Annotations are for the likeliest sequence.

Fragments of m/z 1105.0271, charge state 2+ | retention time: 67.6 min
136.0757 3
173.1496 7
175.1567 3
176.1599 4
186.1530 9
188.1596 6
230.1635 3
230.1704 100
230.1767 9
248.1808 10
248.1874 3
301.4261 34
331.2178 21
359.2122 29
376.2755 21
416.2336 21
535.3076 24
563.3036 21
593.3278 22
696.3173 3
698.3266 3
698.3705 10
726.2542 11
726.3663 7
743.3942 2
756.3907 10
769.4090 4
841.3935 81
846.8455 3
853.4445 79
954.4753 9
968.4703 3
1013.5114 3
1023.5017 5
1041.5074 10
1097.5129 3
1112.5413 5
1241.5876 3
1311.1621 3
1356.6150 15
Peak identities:
imm(Y)	136.0757
intact tag	230.1704
a(1)	331.2178
b(1)	359.2122
y(1)	376.2755
b(2)	416.2336
a(3)	535.3076
b(3)	563.3036
y(3)	593.3278
a(4)	698.3705
b(4)	726.3663
y(4)	756.3907
b(5)	841.3935
y(5)	853.4445
b(6)	954.4753
y(6)	968.4703
a(7)	1013.5114
b(7)-H2O	1023.5017
b(7)	1041.5074
y(7)	1097.5129
b(8)	1112.5413
b(9)	1241.5876
b(10)	1356.6150
Peptide matches:
1. (tmt)-EGFYDLSAEDPYGC(cam)K(tmt) [99%]
Calculated monoisotopic mass: 2208.0451 Da; Error: -2.5 ppm; Cleavages seen: 13 of 14; Organism: Mus musculus

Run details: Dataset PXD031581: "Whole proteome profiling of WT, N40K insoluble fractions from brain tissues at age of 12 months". In terms of species, the sample is from Mus musculus. Conditions of this sample: run type: fraction series; material: hippocampus; time: 12 months of age; extract: RIPA-insoluble fraction (8 M urea, 2% SDS); tmt mix: wild type and N40K transgenic; fraction: 33. The protease used was trypsin. How were the spectra acquired? On Q Exactive HF, using HCD.